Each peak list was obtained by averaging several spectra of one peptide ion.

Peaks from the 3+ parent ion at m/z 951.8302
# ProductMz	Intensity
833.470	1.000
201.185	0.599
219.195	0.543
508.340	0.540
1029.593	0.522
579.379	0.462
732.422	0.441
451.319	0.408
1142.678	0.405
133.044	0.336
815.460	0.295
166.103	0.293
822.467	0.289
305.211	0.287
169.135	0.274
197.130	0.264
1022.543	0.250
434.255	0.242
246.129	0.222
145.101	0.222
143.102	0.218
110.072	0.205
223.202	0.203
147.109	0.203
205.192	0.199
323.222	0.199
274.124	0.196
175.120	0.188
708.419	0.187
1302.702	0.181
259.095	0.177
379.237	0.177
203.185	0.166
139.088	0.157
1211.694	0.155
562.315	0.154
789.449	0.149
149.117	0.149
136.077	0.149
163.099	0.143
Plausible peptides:
* [iTRAQ8plex]-EQGLTPVLC[Carbamidomethyl]IGETEAENEAGK[iTRAQ8plex] [99%]
Elemental formula: C107[13C]14H201N31[15N]2O43S; Explained intensity: 61%; Protein match: Triosephosphate isomerase (tpiA, P0A858); Protein positions: 118-138; Taxon: Escherichia coli; Order not fixed by the main ion series: G3-L4, P6-V7, I10-E14, A15-E16
Annotated peaks: Imm-C(cam) at 133.044 | int PV-28 at 169.135 | int PV at 197.130 | int LC[Carbamidomethyl]-28 at 246.129 | int LC[Carbamidomethyl] at 274.124 | cleaved tag at 305.211 | b1 at 434.255 | y1 at 451.319 | y2 at 508.340 | b2 at 562.315 | y3 at 579.379 | y4 at 708.419 | b4 at 732.422 | b5-18 at 815.460 | y5 at 822.467 | b5 at 833.470 | y7 at 1022.543 | b7 at 1029.593 | b8 at 1142.678 | b9 at 1302.702

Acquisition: Sample from Escherichia coli. Fragmentation | HCD.